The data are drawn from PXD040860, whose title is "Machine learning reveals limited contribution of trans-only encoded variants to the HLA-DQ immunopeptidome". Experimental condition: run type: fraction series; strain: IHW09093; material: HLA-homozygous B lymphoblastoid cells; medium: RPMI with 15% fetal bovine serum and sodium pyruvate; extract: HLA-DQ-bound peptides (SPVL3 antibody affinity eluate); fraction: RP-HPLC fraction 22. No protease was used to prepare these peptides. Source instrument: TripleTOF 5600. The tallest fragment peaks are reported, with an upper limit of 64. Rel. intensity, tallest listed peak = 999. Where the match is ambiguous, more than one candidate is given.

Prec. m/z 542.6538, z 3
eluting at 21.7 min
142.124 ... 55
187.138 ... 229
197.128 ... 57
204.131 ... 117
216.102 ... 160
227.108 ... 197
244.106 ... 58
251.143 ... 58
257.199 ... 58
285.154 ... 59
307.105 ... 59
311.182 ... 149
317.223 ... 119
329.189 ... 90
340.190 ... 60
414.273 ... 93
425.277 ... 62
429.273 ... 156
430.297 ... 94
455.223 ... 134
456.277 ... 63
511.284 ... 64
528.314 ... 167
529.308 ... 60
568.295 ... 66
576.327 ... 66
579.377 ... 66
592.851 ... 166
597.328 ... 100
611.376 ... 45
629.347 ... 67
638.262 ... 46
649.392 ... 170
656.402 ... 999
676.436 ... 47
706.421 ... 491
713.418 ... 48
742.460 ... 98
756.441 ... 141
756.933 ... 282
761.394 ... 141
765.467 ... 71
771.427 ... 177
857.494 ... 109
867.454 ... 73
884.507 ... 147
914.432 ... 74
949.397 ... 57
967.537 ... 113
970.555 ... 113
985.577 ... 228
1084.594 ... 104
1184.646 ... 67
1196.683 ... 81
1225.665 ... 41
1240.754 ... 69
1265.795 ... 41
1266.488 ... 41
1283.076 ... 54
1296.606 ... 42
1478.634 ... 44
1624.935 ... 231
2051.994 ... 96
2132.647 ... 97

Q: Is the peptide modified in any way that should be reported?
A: No.

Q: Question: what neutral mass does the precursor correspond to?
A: The value is 1624.940 Da, the product of (m/z − 1.00728) and 3.

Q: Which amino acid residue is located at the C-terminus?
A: The residue is lysine (K).

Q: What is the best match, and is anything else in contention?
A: ITNIAKTIDPELLGK
Confidence in the match: 0.99

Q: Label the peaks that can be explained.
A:
a2 187.138
b2-18 197.128
y2 204.131
internal-TN 216.102
internal-PE 227.108
b3-18 311.182
y3 317.223
b3 329.189
internal-PEL 340.190
internal-IAKT 414.273
y4 430.297
internal-IDPE 455.223
y11(2+) 592.851
y12(2+) 649.392
y6 656.402
y13(2+) 706.421
b7 742.460
y14(2+) 756.933
y7 771.427
y8-17 867.454
y8 884.507
y9-18 967.537
b9 970.555
y9 985.577
y11 1184.646
b11 1196.683

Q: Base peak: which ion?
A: The peak at m/z 656.402 is assigned to y6, which represents the last 6 residues (PELLGK), charge 1+.